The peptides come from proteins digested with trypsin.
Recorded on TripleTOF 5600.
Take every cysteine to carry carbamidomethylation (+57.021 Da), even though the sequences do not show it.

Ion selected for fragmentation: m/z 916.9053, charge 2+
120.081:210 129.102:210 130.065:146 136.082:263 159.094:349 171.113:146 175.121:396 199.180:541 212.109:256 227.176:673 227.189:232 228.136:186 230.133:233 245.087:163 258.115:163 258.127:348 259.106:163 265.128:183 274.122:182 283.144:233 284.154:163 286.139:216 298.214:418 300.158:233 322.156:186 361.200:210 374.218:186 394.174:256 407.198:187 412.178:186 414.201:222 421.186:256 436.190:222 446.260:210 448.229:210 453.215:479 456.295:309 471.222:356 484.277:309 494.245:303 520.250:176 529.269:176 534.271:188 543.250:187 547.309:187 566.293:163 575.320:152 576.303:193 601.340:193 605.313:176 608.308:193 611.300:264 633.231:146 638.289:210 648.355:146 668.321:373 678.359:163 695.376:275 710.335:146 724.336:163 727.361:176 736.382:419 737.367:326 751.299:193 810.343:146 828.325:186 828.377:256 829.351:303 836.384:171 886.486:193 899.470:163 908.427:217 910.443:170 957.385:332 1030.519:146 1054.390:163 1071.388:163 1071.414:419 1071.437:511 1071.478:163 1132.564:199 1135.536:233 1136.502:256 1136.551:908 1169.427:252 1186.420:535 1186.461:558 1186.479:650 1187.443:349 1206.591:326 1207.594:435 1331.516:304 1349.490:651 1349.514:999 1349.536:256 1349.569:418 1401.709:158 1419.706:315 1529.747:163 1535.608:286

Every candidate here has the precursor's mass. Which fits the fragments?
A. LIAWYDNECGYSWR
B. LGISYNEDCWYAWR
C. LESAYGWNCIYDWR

A: LIAWYDNECGYSWR. In terms of matched b and y ions, the counts are 12 for A, 3 for B and 2 for C.

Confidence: very strong
Labelled peaks:
159.094 → imm. W
175.121 → y1+
199.180 → a2+
227.176 → b2+
298.214 → b3+
361.200 → y2+
421.186 → int AWY
448.229 → y3+
534.271 → int IAWY
611.300 → y4+
668.321 → y5+
810.343 → y6-H2O+
957.385 → y7+
1054.390 → y8-NH3+
1071.437 → y8+
1169.427 → y9-NH3+
1186.461 → y9+
1331.516 → y10-H2O+
1349.514 → y10+
1535.608 → y11+